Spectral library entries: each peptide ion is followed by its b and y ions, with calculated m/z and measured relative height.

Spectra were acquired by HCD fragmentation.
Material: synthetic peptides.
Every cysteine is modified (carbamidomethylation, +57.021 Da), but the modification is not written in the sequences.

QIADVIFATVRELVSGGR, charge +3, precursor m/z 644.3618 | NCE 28
#1 175.119 , 1 y1
#2 242.150 , 9 b2
#3 313.187 , 2 b3
#4 376.194 , 2 y4
#5 428.214 , 1 b4
#6 437.249 , 2 y8++
#7 475.262 , 2 y5
#8 486.783 , 2 y9++
#9 527.282 , 1 b5
#10 537.307 , 8 y10++
#11 572.825 , 17 y11++
#12 646.359 , 68 y12++
#13 702.902 , 79 y13++
#14 717.389 , 1 y7
#15 752.436 , 28 y14++
#16 809.949 , 32 y15++
#17 845.468 , 100 y16++
#18 902.010 , 5 y17++

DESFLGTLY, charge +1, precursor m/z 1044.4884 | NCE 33
#1 182.081 , 6 y1
#2 245.077 , 65 b2
#3 295.165 , 30 y2
#4 332.109 , 100 b3
#5 396.213 , 4 y3
#6 479.177 , 38 b4
#7 566.318 , 6 y5
#8 592.261 , 30 b5
#9 649.283 , 8 b6
#10 750.330 , 13 b7

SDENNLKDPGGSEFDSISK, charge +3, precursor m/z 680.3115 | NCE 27
#1 147.113 , 9 y1
#2 203.066 , 48 b2
#3 234.145 , 26 y2
#4 332.109 , 18 b3
#5 347.229 , 5 y3
#6 348.682 , 5 y6++
#7 413.203 , 2 y7++
#8 434.261 , 20 y4
#9 446.152 , 8 b4
#10 456.719 , 7 y8++
#11 458.704 , 8 b8++
#12 485.230 , 4 y9++
#13 507.230 , 4 b9++
#14 535.741 , 6 b10++
#15 549.288 , 29 y5
#16 560.195 , 12 b5
#17 562.267 , 100 y11++
#18 564.252 , 6 b11++
#19 607.768 , 5 b12++
#20 619.780 , 16 y12++
#21 672.289 , 8 b13++
#22 673.279 , 16 b6
#23 683.828 , 54 y13++
#24 696.356 , 79 y6
#25 740.370 , 29 y14++
#26 797.391 , 22 y15++
#27 801.374 , 3 b7
#28 825.399 , 36 y7
#29 854.413 , 43 y16++
#30 912.431 , 23 y8
#31 916.401 , 50 b8
#32 918.934 , 29 y17++
#33 969.452 , 28 y9
#34 976.448 , 5 y18++
#35 1026.474 , 25 y10
#36 1070.475 , 7 b10
#37 1123.527 , 28 y11
#38 1127.496 , 7 b11
#39 1214.528 , 3 b12
#40 1238.554 , 9 y12
#41 1343.571 , 2 b13
#42 1366.649 , 2 y13

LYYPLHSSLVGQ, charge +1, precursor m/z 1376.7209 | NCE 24
#1 727.373 , 19 y7
#2 787.414 , 29 b6
#3 874.446 , 23 b7
#4 937.510 , 50 y9
#5 961.478 , 11 b8
#6 1074.562 , 36 b9
#7 1100.573 , 19 y10
#8 1173.630 , 100 b10
#9 1230.652 , 29 b11
#10 1263.637 , 3 y11

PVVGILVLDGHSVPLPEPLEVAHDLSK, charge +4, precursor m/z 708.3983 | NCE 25
#1 147.113 , 4 y1
#2 197.128 , 100 b2
#3 234.145 , 5 y2
#4 296.197 , 32 b3
#5 300.159 , 1 y8+++
#6 300.161 , 1 y5++
#7 335.680 , 2 y6++
#8 347.229 , 6 y3
#9 353.218 , 13 b4
#10 385.214 , 5 y7++
#11 449.735 , 5 y8++
#12 462.256 , 7 y4
#13 466.302 , 17 b5
#14 515.615 , 2 y14+++
#15 550.827 , 8 b11++
#16 554.803 , 89 y10++
#17 579.386 , 10 b6
#18 594.343 , 17 b12++
#19 599.315 , 10 y5
#20 623.335 , 3 y17+++
#21 642.342 , 14 y18+++
#22 643.877 , 28 b13++
#23 667.851 , 62 y12++
#24 670.352 , 15 y6
#25 678.455 , 7 b7
#26 680.685 , 6 y19+++
#27 692.403 , 10 b14++
#28 718.379 , 7 y20+++
#29 724.393 , 2 y13++
#30 748.945 , 24 b15++
#31 751.402 , 15 y21+++
#32 769.420 , 13 y7
#33 772.920 , 45 y14++
#34 789.097 , 28 y22+++
#35 790.446 , 3 b23+++
#36 791.539 , 2 b8
#37 822.454 , 7 y15++
#38 826.792 , 6 y23+++
#39 828.788 , 2 b24+++
#40 845.799 , 45 y24+++
#41 861.993 , 19 b17++
#42 865.970 , 6 y16++
#43 866.483 , 8 b25+++
#44 878.822 , 86 y25+++
#45 895.493 , 2 b26+++
#46 898.463 , 15 y8
#47 906.566 , 5 b9
#48 911.844 , 9 y26+++
#49 934.499 , 2 y17++
#50 963.010 , 2 y18++
#51 1011.547 , 5 y9
#52 1020.523 , 3 y19++
#53 1031.583 , 4 b20++
#54 1077.066 , 2 y20++
#55 1108.600 , 17 y10
#56 1126.600 , 4 y21++
#57 1183.142 , 1 y22++
#58 1237.642 , 2 y11
#59 1286.747 , 9 b13
#60 1334.695 , 9 y12
#61 1496.884 , 2 b15